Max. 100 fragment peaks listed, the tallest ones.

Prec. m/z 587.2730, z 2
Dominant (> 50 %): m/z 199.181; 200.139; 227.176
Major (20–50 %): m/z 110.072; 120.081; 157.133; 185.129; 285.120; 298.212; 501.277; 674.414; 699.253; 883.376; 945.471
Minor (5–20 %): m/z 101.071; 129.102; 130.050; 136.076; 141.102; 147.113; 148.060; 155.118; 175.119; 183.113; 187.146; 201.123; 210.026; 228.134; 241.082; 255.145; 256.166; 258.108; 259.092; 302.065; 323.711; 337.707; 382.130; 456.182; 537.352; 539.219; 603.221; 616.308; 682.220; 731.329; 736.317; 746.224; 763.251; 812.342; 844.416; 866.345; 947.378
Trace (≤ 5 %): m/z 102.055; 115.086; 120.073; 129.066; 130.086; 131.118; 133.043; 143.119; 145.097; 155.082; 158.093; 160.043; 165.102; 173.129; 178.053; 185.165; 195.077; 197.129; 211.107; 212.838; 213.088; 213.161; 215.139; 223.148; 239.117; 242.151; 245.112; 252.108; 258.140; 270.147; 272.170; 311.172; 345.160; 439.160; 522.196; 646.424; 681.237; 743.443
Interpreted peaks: 148.06 [y1], 285.12 [y2], 456.18 [y4], 603.22 [y5], 763.25 [y6], 382.13 [y6^2], 947.38 [y8], 227.18 [b2], 298.21 [b3], 130.05 [y1-H2O], 439.16 [y4-NH3], 539.22 [y5-CH4SO], 699.25 [y6-CH4SO], 746.22 [y6-NH3], 812.34 [y7-CH4SO], 883.38 [y8-CH4SO], 199.18 [a2], 345.16 [int. ALC(cam)], 102.06 [imm. E], 110.07 [imm. H], 133.04 [imm. C(cam)]
Candidate sequences:
1. ILALC(cam)M(ox)GNHE | high
Modified residues: carbamidomethylation on C5 and oxidation on M6; Precursor mass error: -0.3 ppm; Intensity explained: 39%; Termini: one end was not made by the enzyme; Residues the ladder does not order: G7-N8

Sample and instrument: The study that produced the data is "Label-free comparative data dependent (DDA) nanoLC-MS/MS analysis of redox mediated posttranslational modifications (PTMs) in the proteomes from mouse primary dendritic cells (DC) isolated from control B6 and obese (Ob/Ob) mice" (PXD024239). Sample organism: Mus musculus. The digestion used trypsin. The data come from Q Exactive HF.